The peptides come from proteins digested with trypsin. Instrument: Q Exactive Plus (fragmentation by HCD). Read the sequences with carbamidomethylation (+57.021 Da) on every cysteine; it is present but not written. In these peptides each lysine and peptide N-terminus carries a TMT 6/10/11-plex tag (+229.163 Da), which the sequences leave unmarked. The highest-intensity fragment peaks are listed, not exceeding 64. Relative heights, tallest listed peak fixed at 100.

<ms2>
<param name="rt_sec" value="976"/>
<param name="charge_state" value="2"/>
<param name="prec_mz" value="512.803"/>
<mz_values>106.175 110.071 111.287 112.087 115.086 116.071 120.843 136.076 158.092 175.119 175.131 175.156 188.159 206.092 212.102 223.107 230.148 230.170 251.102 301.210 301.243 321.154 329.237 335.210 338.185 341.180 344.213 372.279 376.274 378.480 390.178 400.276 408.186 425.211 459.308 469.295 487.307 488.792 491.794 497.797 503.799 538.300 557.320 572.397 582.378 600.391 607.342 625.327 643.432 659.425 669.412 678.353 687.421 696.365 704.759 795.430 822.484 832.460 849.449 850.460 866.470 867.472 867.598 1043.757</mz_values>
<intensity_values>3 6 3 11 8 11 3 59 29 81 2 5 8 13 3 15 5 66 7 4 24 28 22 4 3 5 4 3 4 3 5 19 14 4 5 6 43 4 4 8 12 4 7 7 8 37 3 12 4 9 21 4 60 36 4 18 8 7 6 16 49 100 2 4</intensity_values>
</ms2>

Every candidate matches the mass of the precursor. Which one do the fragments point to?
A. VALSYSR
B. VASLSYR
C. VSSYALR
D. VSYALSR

Candidate B.

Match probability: 0.99
Assigned peaks: y1 (175.12), tag ion (230.17), b5 (687.42), immonium Y (136.08), b3 (487.31), b4 (600.39), y6 (696.37), y1-NH3 (158.09), y2-NH3 (321.15), a1 (301.24), b1 (329.24), b5-H2O (669.41), b2 (400.28), SY-CO internal (223.11), y3-NH3 (408.19), p-H2O++ (503.80), y5 (625.33), immonium R-NH3 (112.09), a5 (659.43), b4-H2O (582.38), SY internal (251.10), a4 (572.40), b3-H2O (469.30), a3 (459.31), y3 (425.21), y4 (538.30), y6-H2O (678.35), a2 (372.28), y2 (338.19)